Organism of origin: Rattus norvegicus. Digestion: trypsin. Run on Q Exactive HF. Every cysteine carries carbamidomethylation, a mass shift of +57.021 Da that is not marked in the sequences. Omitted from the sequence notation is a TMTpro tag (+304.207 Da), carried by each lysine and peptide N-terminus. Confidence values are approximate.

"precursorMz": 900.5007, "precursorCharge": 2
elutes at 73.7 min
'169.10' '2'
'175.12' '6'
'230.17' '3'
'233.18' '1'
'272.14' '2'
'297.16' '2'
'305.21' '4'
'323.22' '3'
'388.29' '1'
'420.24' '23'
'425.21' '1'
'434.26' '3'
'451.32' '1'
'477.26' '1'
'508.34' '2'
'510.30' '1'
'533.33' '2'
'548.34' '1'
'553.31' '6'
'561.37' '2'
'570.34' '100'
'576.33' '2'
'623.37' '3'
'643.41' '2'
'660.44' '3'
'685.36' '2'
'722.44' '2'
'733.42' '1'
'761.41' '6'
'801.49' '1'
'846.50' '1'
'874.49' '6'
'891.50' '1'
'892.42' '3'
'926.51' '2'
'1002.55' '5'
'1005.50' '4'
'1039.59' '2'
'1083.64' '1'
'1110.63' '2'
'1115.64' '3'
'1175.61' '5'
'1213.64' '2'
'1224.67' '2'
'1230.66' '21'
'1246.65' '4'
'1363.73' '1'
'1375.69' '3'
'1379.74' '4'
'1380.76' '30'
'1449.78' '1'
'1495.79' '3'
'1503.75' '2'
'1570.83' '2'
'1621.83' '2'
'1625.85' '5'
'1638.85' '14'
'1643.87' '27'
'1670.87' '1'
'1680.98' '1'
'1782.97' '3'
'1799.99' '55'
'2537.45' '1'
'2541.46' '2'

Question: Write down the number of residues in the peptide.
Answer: It contains 14 residues.

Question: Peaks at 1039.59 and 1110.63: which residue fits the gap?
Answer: The observed gap, 71.04, agrees with the residue mass of alanine (A), 71.04.

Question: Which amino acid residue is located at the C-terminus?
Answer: Arginine, written R.

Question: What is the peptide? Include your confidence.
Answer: N[Deamidated]GVNALQLDPALNR, 0.99

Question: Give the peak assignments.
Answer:
169.10 internal PA
175.12 y1
272.14 y2-NH3
305.21 whole tag
420.24 b1
477.26 b2
548.34 a3
553.31 y5-NH3
570.34 y5
576.33 b3
685.36 y6
733.42 a5
761.41 b5
846.50 a6
874.49 b6
891.50 p-H2O++
926.51 y8
1002.55 b7
1039.59 y9
1110.63 y10
1115.64 b8
1213.64 b9-NH3
1224.67 y11
1230.66 b9
1363.73 y13-NH3
1380.76 y13
1799.99 p

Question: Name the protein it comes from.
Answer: WD repeat-containing protein 48 (Wdr48, A6I3Y0), residues 31 to 44.

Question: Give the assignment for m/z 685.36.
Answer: m/z 685.36 represents y6, namely the last 6 residues (DPALNR), charge 1+.